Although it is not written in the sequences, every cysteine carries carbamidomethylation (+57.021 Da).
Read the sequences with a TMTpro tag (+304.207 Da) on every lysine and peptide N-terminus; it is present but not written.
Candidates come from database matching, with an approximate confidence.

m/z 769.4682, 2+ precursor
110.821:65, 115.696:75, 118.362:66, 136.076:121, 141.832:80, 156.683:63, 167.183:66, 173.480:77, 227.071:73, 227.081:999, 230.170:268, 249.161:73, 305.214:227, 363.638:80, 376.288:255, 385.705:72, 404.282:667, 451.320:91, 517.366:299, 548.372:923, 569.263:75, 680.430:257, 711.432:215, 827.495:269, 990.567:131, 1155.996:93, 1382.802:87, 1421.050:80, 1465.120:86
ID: VIYFYPK
Chance of being right: 50%
Other possibilities: VLYFYPK 50%
The sequence fits with Ile and with Leu.
What each peak is under the best match: 136.08 Imm-Y, 305.21 whole tag, 376.29 a1, 404.28 b1, 451.32 y1, 517.37 b2, 548.37 y2, 680.43 b3, 711.43 y3, 827.50 b4, 990.57 b5

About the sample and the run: Digested with trypsin. Note that the instrument was Orbitrap Exploris 480. Note that fragments of known charge are reported as if singly charged.